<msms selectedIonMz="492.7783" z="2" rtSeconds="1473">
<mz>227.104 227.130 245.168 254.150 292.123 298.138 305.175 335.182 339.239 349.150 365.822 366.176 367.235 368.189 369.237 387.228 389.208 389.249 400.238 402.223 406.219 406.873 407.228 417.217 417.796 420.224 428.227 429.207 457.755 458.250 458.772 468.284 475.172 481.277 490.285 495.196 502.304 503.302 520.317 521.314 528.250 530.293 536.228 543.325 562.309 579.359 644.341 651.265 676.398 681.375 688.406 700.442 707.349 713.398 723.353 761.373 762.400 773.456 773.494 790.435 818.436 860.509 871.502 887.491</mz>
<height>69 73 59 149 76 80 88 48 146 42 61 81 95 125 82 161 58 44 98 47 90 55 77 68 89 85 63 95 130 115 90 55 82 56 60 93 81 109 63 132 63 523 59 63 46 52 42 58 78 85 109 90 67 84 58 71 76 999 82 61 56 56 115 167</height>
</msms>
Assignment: PNPGVLYPK [99%]
Modified residues: none
Calculated monoisotopic mass: 983.5440 Da
Error: -2.0 ppm
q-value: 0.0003
Organism: Caulobacter vibrioides
Observed mass: 983.542 Da
Assigned peaks: 407.228 y3, 520.317 y4, 676.398 y6, 773.456 y7, 387.228 y7++, 887.491 y8, 366.176 b4, 502.304 y4-H2O, 349.150 b4-NH3, 254.150 int PGV, 367.235 int PGVL, 368.189 int NPGV, 530.293 int PGVLY

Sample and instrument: Sample organism: Caulobacter vibrioides NA1000. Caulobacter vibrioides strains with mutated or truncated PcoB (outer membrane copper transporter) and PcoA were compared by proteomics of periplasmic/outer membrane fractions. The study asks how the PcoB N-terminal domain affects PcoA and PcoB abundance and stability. Recorded for this sample: strain: NA1000; medium: PYE. Enzymatic digestion was performed using trypsin. The spectra were recorded on timsTOF Pro.